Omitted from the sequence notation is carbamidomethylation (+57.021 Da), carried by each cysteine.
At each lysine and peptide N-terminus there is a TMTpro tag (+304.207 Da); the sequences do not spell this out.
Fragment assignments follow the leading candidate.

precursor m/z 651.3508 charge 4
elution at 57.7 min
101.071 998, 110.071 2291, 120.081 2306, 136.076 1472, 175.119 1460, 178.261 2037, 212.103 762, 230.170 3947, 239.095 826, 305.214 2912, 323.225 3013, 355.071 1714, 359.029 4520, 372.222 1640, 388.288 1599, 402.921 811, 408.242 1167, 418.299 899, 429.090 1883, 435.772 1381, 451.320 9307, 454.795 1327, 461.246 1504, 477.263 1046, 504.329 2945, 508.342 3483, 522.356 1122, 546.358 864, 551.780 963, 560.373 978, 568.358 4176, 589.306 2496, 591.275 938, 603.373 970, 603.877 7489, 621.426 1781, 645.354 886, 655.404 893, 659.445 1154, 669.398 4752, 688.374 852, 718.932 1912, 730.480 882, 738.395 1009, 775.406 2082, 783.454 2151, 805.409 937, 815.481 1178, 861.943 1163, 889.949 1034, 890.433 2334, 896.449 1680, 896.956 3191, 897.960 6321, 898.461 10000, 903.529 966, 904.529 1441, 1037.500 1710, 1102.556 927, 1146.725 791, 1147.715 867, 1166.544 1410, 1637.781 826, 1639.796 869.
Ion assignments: {"101.071": "imm Q", "120.081": "imm F", "175.119": "y1+", "305.214": "cleaved tag", "454.795": "b3++", "461.246": "y4+", "504.329": "b4++", "568.358": "b5++", "589.306": "y5+", "603.877": "b6++", "669.398": "b7++", "688.374": "y6+", "718.932": "b8++", "775.406": "y7+", "783.454": "b9++", "890.433": "y8+", "1037.500": "y9+", "1166.544": "y10+"}
Call: KNGVQAMVEFDSVQSAQR, 90%
Formula: C99[13C]14H186N28[15N]4O35S
Precursor error: -3.4 ppm
Intensity explained: 34%
Backbone bonds with an ion: 13 of 17
Protein match: Heterogeneous nuclear ribonucleoprotein L (Hnrnpl, Q8R081)
Protein's organism: Mus musculus
Order not shown by the fragments: K1-G3, S15-Q17

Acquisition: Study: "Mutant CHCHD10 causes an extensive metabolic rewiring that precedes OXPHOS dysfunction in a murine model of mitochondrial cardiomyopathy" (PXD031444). The sample comes from Mus musculus. Conditions of this sample: material: heart. Proteolytic enzyme: trypsin. Fragmentation was carried out by HCD, with Orbitrap Fusion Lumos as the instrument.